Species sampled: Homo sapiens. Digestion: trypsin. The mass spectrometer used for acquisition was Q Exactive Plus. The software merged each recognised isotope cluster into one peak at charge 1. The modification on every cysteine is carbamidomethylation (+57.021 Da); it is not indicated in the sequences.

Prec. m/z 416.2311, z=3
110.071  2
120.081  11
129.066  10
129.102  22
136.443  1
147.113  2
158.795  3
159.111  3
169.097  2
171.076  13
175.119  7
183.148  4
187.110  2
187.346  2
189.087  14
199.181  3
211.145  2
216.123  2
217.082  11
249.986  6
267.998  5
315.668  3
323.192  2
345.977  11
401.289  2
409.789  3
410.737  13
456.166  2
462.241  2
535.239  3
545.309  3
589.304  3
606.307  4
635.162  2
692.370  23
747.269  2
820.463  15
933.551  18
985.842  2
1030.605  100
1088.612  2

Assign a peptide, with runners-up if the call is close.
TDPLKFQIER (high, 99%)

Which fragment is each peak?
y1 175.119
y4 545.309
y5 692.370
y6 820.463
y6 2+ 410.737
y7 933.551
y8 1030.605
b2 217.082
a2 189.087
internal-PL-CO 183.148
internal-PL 211.145
Imm-F 120.081